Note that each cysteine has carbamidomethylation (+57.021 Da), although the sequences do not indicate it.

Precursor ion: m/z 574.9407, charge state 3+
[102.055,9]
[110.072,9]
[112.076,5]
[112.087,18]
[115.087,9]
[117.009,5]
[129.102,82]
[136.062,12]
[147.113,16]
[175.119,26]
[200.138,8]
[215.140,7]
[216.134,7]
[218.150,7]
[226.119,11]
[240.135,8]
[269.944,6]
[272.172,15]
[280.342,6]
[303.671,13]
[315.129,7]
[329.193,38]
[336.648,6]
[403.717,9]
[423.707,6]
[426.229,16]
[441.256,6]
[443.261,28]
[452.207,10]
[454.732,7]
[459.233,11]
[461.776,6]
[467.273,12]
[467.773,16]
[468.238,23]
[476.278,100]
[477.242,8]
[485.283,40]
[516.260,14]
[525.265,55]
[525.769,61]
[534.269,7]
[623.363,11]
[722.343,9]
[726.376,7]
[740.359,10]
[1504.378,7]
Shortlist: unknown
Observed mass: 1721.800 Da

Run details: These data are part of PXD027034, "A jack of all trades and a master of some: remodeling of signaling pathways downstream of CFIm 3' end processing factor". The specimen is from Homo sapiens. Sample conditions: material: cultured cells (cell line). Acquisition instrument: Q Exactive HF.